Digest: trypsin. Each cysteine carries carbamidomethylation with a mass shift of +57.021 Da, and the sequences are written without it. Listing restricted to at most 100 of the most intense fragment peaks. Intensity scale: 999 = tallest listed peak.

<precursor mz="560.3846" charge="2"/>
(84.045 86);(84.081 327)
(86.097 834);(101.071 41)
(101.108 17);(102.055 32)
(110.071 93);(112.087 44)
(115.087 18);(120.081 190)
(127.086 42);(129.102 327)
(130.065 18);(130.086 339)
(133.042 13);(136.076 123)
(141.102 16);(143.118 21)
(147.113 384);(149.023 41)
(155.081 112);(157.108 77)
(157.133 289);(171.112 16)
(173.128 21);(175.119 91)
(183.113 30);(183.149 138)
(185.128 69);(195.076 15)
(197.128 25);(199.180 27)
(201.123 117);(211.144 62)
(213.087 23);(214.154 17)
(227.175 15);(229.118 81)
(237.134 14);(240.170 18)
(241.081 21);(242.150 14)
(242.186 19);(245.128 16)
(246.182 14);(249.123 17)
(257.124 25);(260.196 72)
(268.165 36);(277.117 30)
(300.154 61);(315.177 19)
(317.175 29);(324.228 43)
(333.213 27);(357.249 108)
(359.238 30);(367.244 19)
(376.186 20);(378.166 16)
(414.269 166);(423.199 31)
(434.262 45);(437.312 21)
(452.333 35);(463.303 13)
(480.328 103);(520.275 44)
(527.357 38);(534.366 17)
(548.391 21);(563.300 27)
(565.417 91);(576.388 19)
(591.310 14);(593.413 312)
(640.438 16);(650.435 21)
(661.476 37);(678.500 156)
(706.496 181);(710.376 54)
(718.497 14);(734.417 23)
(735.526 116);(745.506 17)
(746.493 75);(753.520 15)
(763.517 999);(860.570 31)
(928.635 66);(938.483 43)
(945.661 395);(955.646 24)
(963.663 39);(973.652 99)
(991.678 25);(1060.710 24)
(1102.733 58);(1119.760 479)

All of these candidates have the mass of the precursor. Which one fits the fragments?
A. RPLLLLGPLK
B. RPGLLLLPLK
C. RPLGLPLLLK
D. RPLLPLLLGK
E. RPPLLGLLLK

Choice A (RPLLLLGPLK). Match counts for b and y ions: 15 for A, 8 for B, 7 for C, 7 for D and 5 for E.

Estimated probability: 99%
Fragment assignments:
147.113,y1 +K
260.196,y2 +L
357.249,y3 +P
414.269,y4 +G
527.357,y5 +L
640.438,y6 +L
753.520,y7 +L
963.663,y9 +PL
367.244,b3 +RPL
480.328,b4 +L
593.413,b5 +L
706.496,b6 +L
763.517,b7 +G
860.570,b8 +P
973.652,b9 +L
129.102,y1-H2O
130.086,y1-NH3
242.186,y2-H2O
237.134,b2-NH3
463.303,b4-NH3
576.388,b5-NH3
745.506,b7-H2O
746.493,b7-NH3
955.646,b9-H2O
452.333,a4
565.417,a5
678.500,a6
735.526,a7
945.661,a9
1119.760,parent
127.086,GP-CO internal
143.118,LG-CO internal
155.081,GP internal
171.112,LG internal
183.149,PL-CO internal
199.180,LL-CO internal
211.144,PL internal
227.175,LL internal
268.165,LGP internal
324.228,PLL internal
437.312,PLLL internal
84.081,immonium K-NH3
86.097,immonium L/I
101.108,immonium K
112.087,immonium R-NH3